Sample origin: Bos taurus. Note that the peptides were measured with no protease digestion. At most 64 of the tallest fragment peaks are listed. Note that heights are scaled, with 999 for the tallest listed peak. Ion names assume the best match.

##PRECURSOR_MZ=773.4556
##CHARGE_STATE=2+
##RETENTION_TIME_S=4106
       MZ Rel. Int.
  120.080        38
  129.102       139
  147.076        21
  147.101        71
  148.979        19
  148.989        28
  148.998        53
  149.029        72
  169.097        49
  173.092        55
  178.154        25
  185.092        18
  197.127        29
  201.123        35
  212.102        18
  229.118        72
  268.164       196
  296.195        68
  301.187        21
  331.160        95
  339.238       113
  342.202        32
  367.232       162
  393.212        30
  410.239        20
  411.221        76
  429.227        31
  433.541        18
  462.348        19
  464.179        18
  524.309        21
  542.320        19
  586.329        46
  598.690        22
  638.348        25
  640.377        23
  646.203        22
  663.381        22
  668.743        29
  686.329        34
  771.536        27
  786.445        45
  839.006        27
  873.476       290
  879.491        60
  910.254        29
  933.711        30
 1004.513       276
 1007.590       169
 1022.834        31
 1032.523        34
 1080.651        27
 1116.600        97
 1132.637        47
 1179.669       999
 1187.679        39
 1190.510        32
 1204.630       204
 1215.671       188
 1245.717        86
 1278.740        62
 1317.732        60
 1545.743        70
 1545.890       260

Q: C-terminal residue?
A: Glycine [G].

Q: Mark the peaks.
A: 173.09 -> y2, 301.19 -> y3, 1179.67 -> y11, 1278.74 -> y12, 169.10 -> b2, 268.16 -> b3, 367.23 -> b4, 663.38 -> b7, 1132.64 -> b11, 1245.72 -> b12, 339.24 -> a4, 1545.89 -> p, 296.20 -> int. PVV, 410.24 -> int. PQAL, 638.35 -> int. PQALID

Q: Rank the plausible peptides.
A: APVVPQALIDQLKPG (0.99)
Probable second peptide in the scan: EVISLMSSLRVPSQ, 2+, precursor 773.42. Ions: 147.08 -> y1, 229.12 -> b2, 331.16 -> y3, 342.20 -> b3, 542.32 -> b5, 586.33 -> y5, 786.45 -> y7, 873.48 -> y8, 1004.51 -> y9, 1116.60 -> b10, 1204.63 -> y11, 1215.67 -> b11